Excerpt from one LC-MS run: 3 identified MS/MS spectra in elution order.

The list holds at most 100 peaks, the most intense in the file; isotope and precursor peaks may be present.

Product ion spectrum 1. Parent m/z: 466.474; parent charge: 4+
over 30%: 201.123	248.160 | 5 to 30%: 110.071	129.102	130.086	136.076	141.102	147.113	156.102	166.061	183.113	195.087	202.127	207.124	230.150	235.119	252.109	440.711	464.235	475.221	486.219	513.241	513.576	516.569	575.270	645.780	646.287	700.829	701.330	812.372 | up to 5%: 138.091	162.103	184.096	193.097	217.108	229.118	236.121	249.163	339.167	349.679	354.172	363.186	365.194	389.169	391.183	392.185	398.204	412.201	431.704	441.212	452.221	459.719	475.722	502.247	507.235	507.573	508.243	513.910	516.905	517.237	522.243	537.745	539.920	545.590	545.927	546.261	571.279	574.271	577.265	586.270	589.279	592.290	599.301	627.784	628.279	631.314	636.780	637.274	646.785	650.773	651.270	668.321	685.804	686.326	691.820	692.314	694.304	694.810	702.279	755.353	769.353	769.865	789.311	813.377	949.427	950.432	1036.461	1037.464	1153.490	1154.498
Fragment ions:
y1: 147.11
y2: 248.16
y3: 363.19
y4: 464.24
y5: 592.29
y6: 755.35
y7: 812.37
y8: 949.43
y8++: 475.22
y9: 1036.46
y10++: 575.27
y13++: 700.83
y14++: 769.35
y14+++: 513.24
y15+++: 545.59
b2: 229.12
b6: 577.27
y1-H2O: 129.10
y1-NH3: 130.09
y2-H2O: 230.15
y5-H2O: 574.27
b5-H2O: 502.25
b13-NH3++: 691.82
a2: 201.12
int HG: 195.09
int PH-CO: 207.12
int PH: 235.12
int HGG: 252.11
int GGHL: 365.19
int HGGH: 389.17
int PHGGH: 486.22
int PHGGHL: 599.30
immonium H: 110.07
immonium Y: 136.08
a2 13C: 202.13
int PH 13C: 236.12
y2 13C: 249.16
y8++ 13C: 475.72
y14+++ 13C: 513.58
y14+++ 13C2: 513.91
y15+++ 13C: 545.93
y15+++ 13C2: 546.26
y13++ 13C: 701.33
y7 13C: 813.38
y8 13C: 950.43
y9 13C: 1037.46
Assignment: DLPHGGHLSHGYQTDTK, 0.99
Molecular formula: C80H119N25O27
Theoretical neutral mass: 1861.8707 Da
Cleavages seen: 14 of 16
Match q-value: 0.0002
Precursor neutral mass: 1861.867 Da
Cleavage: one end was not made by the enzyme

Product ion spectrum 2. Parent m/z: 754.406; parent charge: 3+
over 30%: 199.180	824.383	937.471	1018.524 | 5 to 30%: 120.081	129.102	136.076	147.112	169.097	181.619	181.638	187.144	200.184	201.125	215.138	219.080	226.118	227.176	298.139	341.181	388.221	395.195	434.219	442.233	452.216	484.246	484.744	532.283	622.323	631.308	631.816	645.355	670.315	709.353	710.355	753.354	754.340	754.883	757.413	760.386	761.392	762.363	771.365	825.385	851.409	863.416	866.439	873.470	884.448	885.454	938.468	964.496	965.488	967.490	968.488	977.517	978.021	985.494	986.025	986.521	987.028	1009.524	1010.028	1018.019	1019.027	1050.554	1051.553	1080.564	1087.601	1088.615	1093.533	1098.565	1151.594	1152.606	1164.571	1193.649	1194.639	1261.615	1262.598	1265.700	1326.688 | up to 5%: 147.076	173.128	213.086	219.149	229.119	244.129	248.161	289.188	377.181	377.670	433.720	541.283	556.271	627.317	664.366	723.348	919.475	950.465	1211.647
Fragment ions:
y1: 147.11
y2: 248.16
y3: 395.20
y4: 452.22
y6: 622.32
y7: 709.35
y8: 824.38
y9: 937.47
y10: 1050.55
y11: 1151.59
y19++: 1018.02
b2: 227.18
b11: 1211.65
y1-H2O: 129.10
y3-H2O: 377.18
y4-CH4SO: 388.22
y7-CH4SO: 645.36
y8-CH4SO: 760.39
y9-CH4SO: 873.47
y11-CH4SO: 1087.60
y19-CH4SO++: 986.03
y19-NH3++: 1009.52
b11-H2O: 1193.65
a2: 199.18
int PDK: 341.18
int PDKTN: 556.27
int PDKTNN: 670.32
a2 13C: 200.18
y7 13C: 710.36
y8-CH4SO 13C: 761.39
y8 13C: 825.39
y9 13C: 938.47
y19-NH3++ 13C: 1010.03
y10 13C: 1051.55
y11 13C: 1152.61
Assignment: IIPDKTNNTLTIIDSGIGM(ox)TK, 0.99
Molecular formula: C97H169N25O34S
Theoretical neutral mass: 2260.1984 Da
Cleavages seen: 11 of 20
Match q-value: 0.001
Precursor neutral mass: 2260.196 Da
Cleavage: one end was not made by the enzyme

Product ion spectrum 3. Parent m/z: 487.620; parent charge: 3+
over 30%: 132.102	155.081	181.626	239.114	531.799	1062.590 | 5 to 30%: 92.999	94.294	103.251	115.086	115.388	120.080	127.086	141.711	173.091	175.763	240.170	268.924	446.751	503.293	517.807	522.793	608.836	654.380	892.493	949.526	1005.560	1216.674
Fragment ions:
y1: 132.10
b2: 239.11
b8: 892.49
b8++: 446.75
b9: 1005.56
b9++: 503.29
b10: 1062.59
b10++: 531.80
b12: 1216.67
b12++: 608.84
b10-H2O++: 522.79
int GP-CO: 127.09
int GP: 155.08
Assignment: THKPLSVELGPGIL, 0.85; alternatively anything else, 0.15
Molecular formula: C67H113N17O19
Theoretical neutral mass: 1459.8399 Da
Cleavages seen: 6 of 13
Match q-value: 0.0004
Precursor neutral mass: 1459.838 Da
Cleavage: one end was not made by the enzyme

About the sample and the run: Sample organism: Arabidopsis thaliana. The study asks how light and the E3 ligase COP1 control intron retention and nuclear detainment of intron-retained transcripts through the spliceosome during Arabidopsis seedling photomorphogenesis. For this proteomics part, tagged dominant cop1-6 suppressor proteins (DCS1–DCS6) were immunoprecipitated from overexpression lines, and co-purified proteins were identified to define the DCS interactomes and their links to the spliceosome. Immunoprecipitation of tagged DCS proteins, on-bead Lys-C/trypsin digestion, StageTip cleanup; Easy-nLC 1200 with a 35 cm C18 column, 75 min gradient; Orbitrap Eclipse DDA with HCD fragmentation and ion-trap MS2. Proteins were digested with trypsin. MS/MS fragmentation: HCD.